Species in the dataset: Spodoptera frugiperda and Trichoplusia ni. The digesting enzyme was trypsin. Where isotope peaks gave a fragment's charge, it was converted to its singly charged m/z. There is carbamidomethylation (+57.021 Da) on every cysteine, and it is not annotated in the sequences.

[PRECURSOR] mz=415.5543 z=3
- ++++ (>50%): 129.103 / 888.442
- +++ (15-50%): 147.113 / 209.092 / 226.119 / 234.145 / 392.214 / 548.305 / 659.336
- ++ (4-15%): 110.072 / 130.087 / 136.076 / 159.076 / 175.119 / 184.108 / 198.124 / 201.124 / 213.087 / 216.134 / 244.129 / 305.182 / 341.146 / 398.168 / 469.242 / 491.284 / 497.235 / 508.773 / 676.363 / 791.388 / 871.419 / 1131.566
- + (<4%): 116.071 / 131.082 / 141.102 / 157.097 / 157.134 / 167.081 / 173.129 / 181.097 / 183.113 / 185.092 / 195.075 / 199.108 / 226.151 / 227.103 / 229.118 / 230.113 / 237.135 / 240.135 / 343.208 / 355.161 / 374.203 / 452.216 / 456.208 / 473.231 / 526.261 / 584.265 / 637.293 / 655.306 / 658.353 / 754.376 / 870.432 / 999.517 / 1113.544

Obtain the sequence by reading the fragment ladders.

The precursor sits at m/z 415.5543 with charge 3+, so the neutral mass is 1243.641 Da.

For the y series, read from the C-terminus and start from water plus a proton (19.018):
y1 147.113: +128.095 = K
y2 234.145: +87.032 = S
y3 305.182: +71.037 = A
y4 392.214: +87.032 = S
y5 491.284: +99.070 = V
y6 548.305: +57.021 = G
y7 676.363: +128.058 = Q
y8 791.388: +115.025 = D
y9 888.442: +97.054 = P
y11 1131.566: +243.124 = tentatively D + K, or R + S, order unknown
From: last y ion; to: whole peptide (MH+); difference: 113.08 = L/I

Stepping through the b ions from the N-terminus, beginning from a proton (1.007):
b2 229.118: +228.111 = tentatively D + L/I, or E + V, or M + P, order unknown
b? 754.376: +525.258 = a gap of unknown composition

Joining the ladders at b 229.118 and y 1131.566: 115.03 = D
Joining the ladders at b 229.118 and y 888.442: 128.10 = K

It matches IDKPDQGVSASK, which is 1243.641 Da by calculation. These steps cannot tell L from I.

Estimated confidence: high
What each peak is: {"y_1-H2O": 129.103, "y_9": 888.442, "y_4": 392.214, "y_2": 234.145, "y_1": 147.113, "y_7-NH3": 659.336, "y_6": 548.305, "y_1-NH3": 130.087, "y_9-NH3": 871.419, "y_8": 791.388, "internal DK": 244.129, "internal PD": 213.087, "y_7": 676.363, "internal PDQ": 341.146, "y_2-H2O": 216.134, "y_3": 305.182, "a_2": 201.124, "internal KPDQ": 469.242, "internal PDQG": 398.168, "internal PDQGV": 497.235, "y_11": 1131.566, "y_5": 491.284, "internal SA": 159.076, "y_10++": 508.773, "y_4-H2O": 374.203, "b_2": 229.118, "internal PD-CO": 185.092, "y_9-H2O": 870.432, "y_7-H2O": 658.353, "y_10-NH3": 999.517, "b_7": 754.376, "internal SA-CO": 131.082, "internal DKPD": 456.208, "internal GV": 157.097, "internal PDQGVS": 584.265}